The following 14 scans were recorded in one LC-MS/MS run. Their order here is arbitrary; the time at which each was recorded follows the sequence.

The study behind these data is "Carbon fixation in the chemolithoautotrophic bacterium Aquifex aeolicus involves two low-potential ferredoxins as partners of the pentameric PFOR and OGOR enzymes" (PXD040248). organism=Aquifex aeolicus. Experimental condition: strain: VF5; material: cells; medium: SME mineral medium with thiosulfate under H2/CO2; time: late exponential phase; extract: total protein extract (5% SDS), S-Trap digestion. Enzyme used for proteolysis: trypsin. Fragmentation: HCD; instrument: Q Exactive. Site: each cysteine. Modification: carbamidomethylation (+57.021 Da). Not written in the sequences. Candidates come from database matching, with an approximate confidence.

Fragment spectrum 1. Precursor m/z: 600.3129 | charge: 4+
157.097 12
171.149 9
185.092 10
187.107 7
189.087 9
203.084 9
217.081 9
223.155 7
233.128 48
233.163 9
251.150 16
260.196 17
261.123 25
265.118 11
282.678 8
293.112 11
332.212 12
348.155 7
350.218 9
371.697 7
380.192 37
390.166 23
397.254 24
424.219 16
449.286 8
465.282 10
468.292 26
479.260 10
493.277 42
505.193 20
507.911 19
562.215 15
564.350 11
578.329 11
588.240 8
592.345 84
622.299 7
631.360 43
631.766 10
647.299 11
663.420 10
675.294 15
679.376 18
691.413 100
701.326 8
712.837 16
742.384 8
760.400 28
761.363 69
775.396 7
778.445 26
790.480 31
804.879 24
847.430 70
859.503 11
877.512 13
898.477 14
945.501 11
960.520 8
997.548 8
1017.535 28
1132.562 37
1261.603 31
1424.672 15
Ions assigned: y2 +IK (260.196), y3 +H (397.254), y4 +A (468.292), y5 +Y (631.360), y6 +E (760.400), y7 +S (847.430), y7^2 (424.219), y8 +L (960.520), y9 +G (1017.535), y10 +D (1132.562), y11 +E (1261.603), y12 +Y (1424.672), y12^2 (712.837), y13^2 +P (761.363), y13^3 (507.911), y14^2 +S (804.879), b3 +LEH (380.192), b4 +L (493.277), b5 +V (592.345), b6 +V (691.413), b7 +V (790.480), b8 +S (877.512), y6-H2O (742.384), y6-H2O^2 (371.697), y11-H2O^2 (622.299), b8-H2O (859.503), a4 (465.282), a5 (564.350), a6 (663.420), internal SP-CO (157.097), internal SP (185.092), internal VS (187.107), internal SE-CO (189.087), internal SE (217.081), internal HL-CO (223.155), internal PY-CO (233.128), internal HL (251.150), internal PY (261.123), internal YE-CO (265.118), internal YE (293.112), internal SPY (348.155), internal HLV (350.218), internal PYE (390.166), internal HLVV (449.286), internal EHLV (479.260), internal PYED (505.193), internal PYEDG (562.215), internal PYEDGL (675.294)
Sequences that fit:
  LEHLVVVSPYEDGLSEYAHIK, 0.99
Elution time: 126.2 minutes

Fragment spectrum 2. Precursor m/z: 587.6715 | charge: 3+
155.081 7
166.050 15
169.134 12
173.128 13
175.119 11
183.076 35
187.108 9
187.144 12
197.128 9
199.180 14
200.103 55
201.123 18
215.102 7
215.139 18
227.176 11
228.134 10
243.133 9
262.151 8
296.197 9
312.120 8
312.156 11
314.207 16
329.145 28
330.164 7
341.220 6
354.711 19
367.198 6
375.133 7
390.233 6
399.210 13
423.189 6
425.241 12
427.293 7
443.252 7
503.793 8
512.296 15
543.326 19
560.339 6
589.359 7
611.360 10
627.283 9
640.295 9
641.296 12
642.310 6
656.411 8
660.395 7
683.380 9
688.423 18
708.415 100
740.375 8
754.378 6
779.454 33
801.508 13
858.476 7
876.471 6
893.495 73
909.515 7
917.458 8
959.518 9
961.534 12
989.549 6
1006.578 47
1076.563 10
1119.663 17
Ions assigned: y1 +R (175.119), y2 +S (262.151), y3 +H (399.210), y4 +L (512.296), y5 +V (611.360), y6 +P (708.415), y6^2 (354.711), y7 +A (779.454), y7^2 (390.233), y8 +N (893.495), y9 +L (1006.578), y9^2 (503.793), y10 +L (1119.663), y10^2 (560.339), y12^2 +SL (660.395), b2 +AQ (200.103), b3 +E (329.145), y8-NH3 (876.471), y9-NH3 (989.549), b2-NH3 (183.076), b3-NH3 (312.120), internal PV-CO (169.134), internal LS-CO (173.128), internal PV (197.128), internal LL-CO (199.180), internal LS (201.123), internal EL-CO (215.139), internal LL (227.176), internal LN (228.134), internal EL (243.133), internal LSL-H2O (296.197), internal ELS-H2O (312.156), internal LSL (314.207), internal ELS (330.164), internal LLN (341.220), internal LSLL (427.293), internal ELSL (443.252)
Sequences that fit:
  AQELSLLLNAPVLHSR, 0.99
Elution time: 129.2 minutes

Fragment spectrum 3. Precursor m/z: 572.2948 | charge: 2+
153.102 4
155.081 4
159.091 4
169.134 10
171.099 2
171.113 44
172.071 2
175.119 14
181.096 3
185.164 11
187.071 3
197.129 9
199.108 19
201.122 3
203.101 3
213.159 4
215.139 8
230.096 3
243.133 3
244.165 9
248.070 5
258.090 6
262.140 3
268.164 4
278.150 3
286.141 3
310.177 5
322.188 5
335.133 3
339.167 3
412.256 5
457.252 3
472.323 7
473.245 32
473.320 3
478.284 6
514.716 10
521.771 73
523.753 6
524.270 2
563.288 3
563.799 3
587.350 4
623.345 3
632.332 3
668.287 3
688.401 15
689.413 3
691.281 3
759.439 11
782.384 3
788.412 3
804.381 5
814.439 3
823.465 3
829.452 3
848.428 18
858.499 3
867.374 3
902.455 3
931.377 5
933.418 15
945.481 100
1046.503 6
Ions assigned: y1 +R (175.119), y4 +AII (472.323), y5 +D (587.350), y6 +T (688.401), y7 +C (848.428), y8 +P (945.481), y8^2 (473.245), y9^2 +P (521.771), b2 +TP (199.108), b2-H2O (181.096), b3-H2O (278.150), a2 (171.113), a3 (268.164), parent-H2O^2 (563.288), internal DA (187.071), internal PC-CO (230.096), internal PC (258.090)
Sequences that fit:
  TPPCTDAIIR, 0.99
Elution time: 64.3 minutes

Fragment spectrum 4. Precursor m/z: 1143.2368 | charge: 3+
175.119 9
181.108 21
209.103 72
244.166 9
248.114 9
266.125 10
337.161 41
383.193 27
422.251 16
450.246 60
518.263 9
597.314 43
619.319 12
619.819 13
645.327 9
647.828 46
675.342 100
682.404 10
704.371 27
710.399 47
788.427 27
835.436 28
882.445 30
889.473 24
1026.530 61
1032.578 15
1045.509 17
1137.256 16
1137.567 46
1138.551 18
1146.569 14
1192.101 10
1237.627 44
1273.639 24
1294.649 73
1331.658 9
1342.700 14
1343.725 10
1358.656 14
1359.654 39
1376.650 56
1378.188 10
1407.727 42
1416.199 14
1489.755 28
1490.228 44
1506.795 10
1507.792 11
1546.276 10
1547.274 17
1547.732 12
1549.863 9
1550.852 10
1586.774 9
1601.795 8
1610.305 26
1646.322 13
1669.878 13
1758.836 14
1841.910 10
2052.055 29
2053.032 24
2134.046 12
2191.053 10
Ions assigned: y1 +R (175.119), y7 (675.342), y8 +L (788.427), y9 +T (889.473), y10 +H (1026.530), y12 +PN (1237.627), y12^2 (619.319), y13 +G (1294.649), y13^2 (647.828), y14 +L (1407.727), y14^2 (704.371), y15 +V (1506.795), y16 +Y (1669.878), y16^2 (835.436), y18 +GD (1841.910), y20 +PL (2052.055), y23^2 +TTE (1192.101), y24^2 +Y (1273.639), y26^2 +GD (1359.654), y27^2 +L (1416.199), y29^2 +IF (1546.276), y31^2 +GA (1610.305), b2 +HA (209.103), b3 +G (266.125), b4 +A (337.161), b5 +I (450.246), b6 +F (597.314), b7 +L (710.399), b9 +GD (882.445), b10 +Y (1045.509), b11 +T (1146.569), b13 +TE (1376.650), b15 +PL (1586.774), b17 +GD (1758.836), b20 +YVL (2134.046), b21 +G (2191.053), y31-NH3^2 (1601.795), b3-H2O (248.114), a2 (181.108), a5 (422.251), a7 (682.404), parent-NH3^3 (1137.567), internal PLGD (383.193), internal PLGDYV (645.327), y12^2+i (619.819), y15+i (1507.792)
Sequences that fit:
  HAGAIFLGDYTTEPLGDYVLGPNHTLPTGGSTR, 0.99
Elution time: 133.0 minutes

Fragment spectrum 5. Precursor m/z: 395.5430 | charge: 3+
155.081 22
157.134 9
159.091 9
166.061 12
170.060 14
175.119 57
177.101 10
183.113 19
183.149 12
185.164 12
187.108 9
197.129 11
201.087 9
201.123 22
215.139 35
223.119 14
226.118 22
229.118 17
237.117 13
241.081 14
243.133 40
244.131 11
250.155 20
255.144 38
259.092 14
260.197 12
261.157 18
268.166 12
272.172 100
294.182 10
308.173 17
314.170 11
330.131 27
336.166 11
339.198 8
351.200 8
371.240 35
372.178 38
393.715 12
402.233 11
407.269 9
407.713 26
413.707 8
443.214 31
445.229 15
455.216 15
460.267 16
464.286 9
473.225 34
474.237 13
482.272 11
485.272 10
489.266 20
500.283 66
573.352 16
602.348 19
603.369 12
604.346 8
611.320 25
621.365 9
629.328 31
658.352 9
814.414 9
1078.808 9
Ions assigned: y1 +R (175.119), y2 +P (272.172), y3 +V (371.240), y4 +E (500.283), y5 +E (629.328), b2 +IE (243.133), b3 +E (372.178), b4 +A (443.214), y2-NH3 (255.144), y4-H2O (482.272), y5-H2O (611.320), a2 (215.139), internal VP (197.129), internal EA (201.087), internal EV-CO (201.123), internal EV (229.118), internal EE-H2O (241.081), internal EE (259.092), internal EAL (314.170), internal EEA (330.131), internal EEVP (455.216)
Sequences that fit:
  IEEALEEVPR, 0.99
Elution time: 81.2 minutes

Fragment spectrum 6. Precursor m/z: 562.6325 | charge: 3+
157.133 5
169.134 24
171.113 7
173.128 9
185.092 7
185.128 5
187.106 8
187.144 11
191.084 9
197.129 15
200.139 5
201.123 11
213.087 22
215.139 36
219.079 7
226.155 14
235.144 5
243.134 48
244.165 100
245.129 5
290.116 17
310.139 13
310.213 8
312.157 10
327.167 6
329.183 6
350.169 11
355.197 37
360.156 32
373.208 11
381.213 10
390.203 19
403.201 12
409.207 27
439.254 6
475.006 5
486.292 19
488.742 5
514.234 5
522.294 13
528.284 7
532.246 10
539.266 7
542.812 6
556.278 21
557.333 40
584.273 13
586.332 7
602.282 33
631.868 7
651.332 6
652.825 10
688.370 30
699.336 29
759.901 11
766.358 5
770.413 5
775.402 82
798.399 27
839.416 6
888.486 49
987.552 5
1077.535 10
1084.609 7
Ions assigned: y2 +PK (244.165), y3 +E (373.208), y3^2 (187.106), y4 +I (486.292), y5 +A (557.333), y6 +M (688.370), y7 +S (775.402), y8 +I (888.486), y9 +V (987.552), y10 +P (1084.609), y10^2 (542.812), b2 +LE (243.134), b3 +F (390.203), b5 +PD (602.282), b6 +P (699.336), b7 +V (798.399), y2-H2O (226.155), y3-H2O (355.197), b5-H2O (584.273), a2 (215.139), a7 (770.413), internal AI-CO (157.133), internal PV-CO (169.134), internal IS-CO (173.128), internal PD-CO (185.092), internal AI (185.128), internal SM-CO (191.084), internal PV (197.129), internal IS (201.123), internal PD (213.087), internal SM (219.079), internal FP (245.129), internal SMA (290.116), internal PDP (310.139), internal PVI (310.213), internal DPV (312.157), internal FPD (360.156), internal ISMA (403.201), internal PDPV (409.207), internal PDPVI (522.294), internal PVISM (528.284)
Sequences that fit:
  LEFPDPVISMAIEPK, 0.99
Elution time: 137.6 minutes

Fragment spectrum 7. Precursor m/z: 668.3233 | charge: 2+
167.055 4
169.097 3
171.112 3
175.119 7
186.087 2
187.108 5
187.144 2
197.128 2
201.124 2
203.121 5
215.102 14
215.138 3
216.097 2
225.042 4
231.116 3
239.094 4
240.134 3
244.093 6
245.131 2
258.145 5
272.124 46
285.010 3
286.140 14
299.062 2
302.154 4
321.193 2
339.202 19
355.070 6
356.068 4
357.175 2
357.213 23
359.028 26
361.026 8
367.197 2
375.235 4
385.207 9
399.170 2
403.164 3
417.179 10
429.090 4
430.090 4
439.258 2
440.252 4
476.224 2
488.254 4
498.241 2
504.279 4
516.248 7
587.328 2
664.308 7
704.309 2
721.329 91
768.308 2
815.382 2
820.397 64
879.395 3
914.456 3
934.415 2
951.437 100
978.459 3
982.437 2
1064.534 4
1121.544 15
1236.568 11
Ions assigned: y1 +R (175.119), y3 +TV (375.235), y4 +E (504.279), y5 +C (664.308), y6 +G (721.329), y7 +V (820.397), y8 +M (951.437), y8^2 (476.224), y10 +GI (1121.544), y11 +D (1236.568), b2 +VD (215.102), b3 +G (272.124), b4 +I (385.207), b5 +M (516.248), y6-NH3 (704.309), y8-NH3 (934.415), b4-H2O (367.197), b5-H2O (498.241), a2 (187.108), a4 (357.213), a5 (488.254), internal GI (171.112), internal TV (201.124), internal MV-CO (203.121), internal MV (231.116), internal IM (245.131), internal DGI (286.140), internal GIM (302.154), internal DGIM (417.179)
Sequences that fit:
  VDGIMVGCETVR, 0.99
Elution time: 85.5 minutes

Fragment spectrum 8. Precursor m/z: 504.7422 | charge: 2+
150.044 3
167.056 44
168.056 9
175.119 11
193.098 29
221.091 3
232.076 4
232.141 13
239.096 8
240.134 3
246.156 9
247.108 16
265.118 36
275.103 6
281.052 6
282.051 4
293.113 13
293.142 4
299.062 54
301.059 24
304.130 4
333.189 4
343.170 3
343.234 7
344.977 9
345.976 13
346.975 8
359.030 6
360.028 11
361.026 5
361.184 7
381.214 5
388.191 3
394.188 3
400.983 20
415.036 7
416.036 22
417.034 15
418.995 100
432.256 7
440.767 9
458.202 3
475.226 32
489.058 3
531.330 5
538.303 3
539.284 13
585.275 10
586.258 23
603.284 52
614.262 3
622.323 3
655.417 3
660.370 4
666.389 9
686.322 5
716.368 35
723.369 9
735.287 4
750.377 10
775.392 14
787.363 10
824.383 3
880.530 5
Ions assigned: y1 +R (175.119), y2 +G (232.141), y3 +E (361.184), y4 +N (475.226), y5 +Q (603.284), y6 +I (716.368), b2 +EY (293.113), y3-H2O (343.170), y4-NH3 (458.202), y5-H2O (585.275), y5-NH3 (586.258), y5-H2O^2 (293.142), b2-H2O (275.103), b3-H2O (388.191), a2 (265.118)
Sequences that fit:
  EYIQNEGR, 0.99
Likely co-fragmented peptide: GYTM[Oxidation]GTYAK (2+, m/z 504.23): b2 (221.091), y3 (381.214), y5 (539.284), y6 (686.322), y7 (787.363)
Elution time: 29.8 minutes

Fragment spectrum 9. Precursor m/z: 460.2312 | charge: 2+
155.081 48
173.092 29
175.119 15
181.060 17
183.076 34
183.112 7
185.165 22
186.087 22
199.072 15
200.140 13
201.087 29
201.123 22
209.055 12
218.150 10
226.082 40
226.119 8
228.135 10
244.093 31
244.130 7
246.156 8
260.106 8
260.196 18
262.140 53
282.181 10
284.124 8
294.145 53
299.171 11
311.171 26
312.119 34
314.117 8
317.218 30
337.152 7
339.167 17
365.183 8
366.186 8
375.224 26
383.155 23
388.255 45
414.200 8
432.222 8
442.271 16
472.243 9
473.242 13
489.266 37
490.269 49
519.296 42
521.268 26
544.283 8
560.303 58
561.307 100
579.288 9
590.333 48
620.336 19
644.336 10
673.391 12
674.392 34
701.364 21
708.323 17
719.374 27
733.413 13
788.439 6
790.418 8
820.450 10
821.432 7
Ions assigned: y2 +LK (260.196), y3 +G (317.218), y4 +A (388.255), y5 +M (519.296), y6 +A (590.333), y7 +E (719.374), y8 +A (790.418), b2 +EA (201.087), y7-H2O (701.364), b2-H2O (183.076), b3-H2O (312.119), b4-H2O (383.155), a2 (173.092), internal MAG (260.106)
Sequences that fit:
  EAEAMAGLK, 0.99
Likely co-fragmented peptide: ENIANLDK (2+, m/z 458.74): b2 (244.093), y2 (262.140), y3 (375.224), y4 (489.266), y5 (560.303), y6 (673.391)
Elution time: 44.4 minutes

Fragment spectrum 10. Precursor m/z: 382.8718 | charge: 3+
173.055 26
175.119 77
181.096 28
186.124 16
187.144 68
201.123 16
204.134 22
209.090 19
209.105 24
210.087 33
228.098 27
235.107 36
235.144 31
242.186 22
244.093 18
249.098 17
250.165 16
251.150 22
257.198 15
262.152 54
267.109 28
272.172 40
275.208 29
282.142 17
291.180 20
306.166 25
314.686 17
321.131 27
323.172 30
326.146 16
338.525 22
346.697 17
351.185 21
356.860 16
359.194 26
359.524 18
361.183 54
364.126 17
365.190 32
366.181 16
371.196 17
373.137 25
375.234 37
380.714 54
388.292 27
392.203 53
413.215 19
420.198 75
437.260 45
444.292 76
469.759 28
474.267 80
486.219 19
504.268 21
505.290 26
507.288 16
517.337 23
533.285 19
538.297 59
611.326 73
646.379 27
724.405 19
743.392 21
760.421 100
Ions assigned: y2 +KK (275.208), y3 +L (388.292), y4 +E (517.337), y5 +E (646.379), y6 +N (760.421), y6^2 (380.714), y7^2 +I (437.260), b2 +DG (173.055), y2-H2O (257.198), y4-H2O^2 (250.165), y5-H2O^2 (314.686), y6-NH3 (743.392), y9-H2O^2 (507.288)
Sequences that fit:
  DGTINEELKK, 0.99
Elution time: 37.2 minutes

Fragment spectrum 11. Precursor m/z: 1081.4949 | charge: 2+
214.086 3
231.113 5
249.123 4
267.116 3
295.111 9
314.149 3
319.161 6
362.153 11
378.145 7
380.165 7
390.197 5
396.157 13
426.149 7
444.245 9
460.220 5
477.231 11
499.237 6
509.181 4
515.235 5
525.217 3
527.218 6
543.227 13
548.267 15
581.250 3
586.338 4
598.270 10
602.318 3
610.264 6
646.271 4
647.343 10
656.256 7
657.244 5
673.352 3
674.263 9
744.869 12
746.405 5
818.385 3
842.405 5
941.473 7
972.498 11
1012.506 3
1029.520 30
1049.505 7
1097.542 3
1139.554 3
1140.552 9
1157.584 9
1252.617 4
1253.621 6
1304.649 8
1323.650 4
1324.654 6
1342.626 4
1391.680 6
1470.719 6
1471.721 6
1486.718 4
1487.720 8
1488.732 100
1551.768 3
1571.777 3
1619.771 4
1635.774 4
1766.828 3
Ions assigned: y3 +GDK (319.161), y4 +A (390.197), y5 +S (477.231), y6 +A (548.267), y8 +VV (746.405), y10 +PE (972.498), y11 +G (1029.520), y12 +Q (1157.584), y13 +F (1304.649), y14 +S (1391.680), y15 +P (1488.732), y15^2 (744.869), y16 +M (1619.771), y17 +F (1766.828), b2 +FT (249.123), b3 +M[Oxidation] (396.157), b4 +F (543.227), b5 +M (674.263), y12-NH3 (1140.552), y15-H2O (1470.719), b2-H2O (231.113), b3-H2O (378.145), b4-H2O (525.217), b5-H2O (656.256), a4 (515.235), a5 (646.271), parent-CH4SO^2 (1049.505), internal M[Oxidation]F-CO (267.116), internal M[Oxidation]F (295.111), internal M[Oxidation]FM (426.149), internal PSFQ (460.220), y15-H2O+i (1471.721)
Sequences that fit:
  FTM[Oxidation]FMPSFQGPEVVASAGDK, 0.99
Elution time: 136.0 minutes

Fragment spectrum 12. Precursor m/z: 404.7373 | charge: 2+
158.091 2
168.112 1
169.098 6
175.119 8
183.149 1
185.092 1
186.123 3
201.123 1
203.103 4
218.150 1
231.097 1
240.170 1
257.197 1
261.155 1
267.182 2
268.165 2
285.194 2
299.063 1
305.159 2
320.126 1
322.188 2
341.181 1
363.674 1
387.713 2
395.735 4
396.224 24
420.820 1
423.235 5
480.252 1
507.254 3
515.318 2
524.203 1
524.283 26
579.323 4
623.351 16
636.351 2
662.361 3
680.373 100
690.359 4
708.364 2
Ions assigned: y1 +R (175.119), y2 +F (322.188), y3 +T (423.235), y4 +T (524.283), y5 +V (623.351), y6 +G (680.373), b2 +KG (186.123), b3 +V (285.194), y1-NH3 (158.091), y2-NH3 (305.159), y4-NH3 (507.254), y6-H2O (662.361), b2-H2O (168.112), b2-NH3 (169.098), b3-H2O (267.182), b3-NH3 (268.165), a3 (257.197), parent-H2O^2 (395.735), parent-NH3^2 (396.224), internal TT-H2O (185.092), internal VT (201.123), internal TT (203.103)
Sequences that fit:
  KGVTTFR, 0.99
Elution time: 21.5 minutes

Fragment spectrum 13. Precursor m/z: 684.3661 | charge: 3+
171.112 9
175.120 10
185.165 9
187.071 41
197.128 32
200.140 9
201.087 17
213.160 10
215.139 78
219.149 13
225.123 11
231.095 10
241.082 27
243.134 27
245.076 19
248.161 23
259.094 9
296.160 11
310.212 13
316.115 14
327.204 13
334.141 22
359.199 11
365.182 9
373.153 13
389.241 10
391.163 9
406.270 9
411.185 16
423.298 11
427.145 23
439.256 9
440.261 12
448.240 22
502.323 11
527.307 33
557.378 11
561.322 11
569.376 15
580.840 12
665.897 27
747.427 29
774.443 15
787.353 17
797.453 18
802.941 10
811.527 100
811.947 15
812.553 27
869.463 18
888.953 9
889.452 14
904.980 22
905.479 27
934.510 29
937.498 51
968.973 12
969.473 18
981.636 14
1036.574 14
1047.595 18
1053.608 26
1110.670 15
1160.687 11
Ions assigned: y2 +TK (248.161), y4 +AE (448.240), y7 +IHV (797.453), y8 +H (934.510), y9 +L (1047.595), y10 +L (1160.687), y10^2 (580.840), y12^2 +GL (665.897), y13^2 +Y (747.427), y14^2 +E (811.947), y15^2 +D (869.463), y16^2 +A (904.980), b2 +EL (243.134), y14-H2O^2 (802.941), b2-H2O (225.123), b3-H2O (296.160), b4-H2O (411.185), a2 (215.139), internal ADE (316.115), y16^2+i (905.479)
Sequences that fit:
  ELADEYGLLLHIHVAETK, 0.99
Likely co-fragmented peptide: GEFVYNVLSDVK (2+, m/z 685.35): b2 (187.071), b3 (334.141), y5 (561.322), y8 (937.498), y9 (1036.574)
Elution time: 128.2 minutes

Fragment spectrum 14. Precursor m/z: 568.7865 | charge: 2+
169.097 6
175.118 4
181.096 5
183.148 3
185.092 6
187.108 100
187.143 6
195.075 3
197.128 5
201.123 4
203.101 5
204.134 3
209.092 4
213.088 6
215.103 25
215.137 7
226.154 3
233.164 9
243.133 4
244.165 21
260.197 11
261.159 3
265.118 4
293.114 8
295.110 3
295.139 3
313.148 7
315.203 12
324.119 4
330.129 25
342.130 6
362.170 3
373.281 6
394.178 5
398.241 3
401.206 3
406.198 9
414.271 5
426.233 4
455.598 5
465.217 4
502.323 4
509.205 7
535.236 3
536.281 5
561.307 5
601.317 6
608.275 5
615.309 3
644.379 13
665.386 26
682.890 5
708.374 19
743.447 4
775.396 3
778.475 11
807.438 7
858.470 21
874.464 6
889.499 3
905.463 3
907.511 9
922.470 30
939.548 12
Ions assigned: y2 +PK (244.165), y3 +A (315.203), y4 +V (414.271), y5 +M[Oxidation] (561.307), y6 +F (708.374), y7 +V (807.438), y8 +D (922.470), b2 +DV (215.103), b3 +D (330.129), y2-H2O (226.154), y6-CH4SO (644.379), y7-CH4SO (743.447), y8-CH4SO (858.470), a2 (187.108), internal AP (169.097), internal FM[Oxidation] (295.110), internal DVF (362.170), internal VFM[Oxidation] (394.178), internal FM[Oxidation]VA (465.217), internal DVFM[Oxidation] (509.205)
Sequences that fit:
  DVDVFM[Oxidation]VAPK, 0.99
Likely co-fragmented peptide: ETEIYEILK (2+, m/z 569.31): y2 (260.197), y3 (373.281), y4 (502.323), y5 (665.386), y6 (778.475), y7 (907.511)
Elution time: 111.1 minutes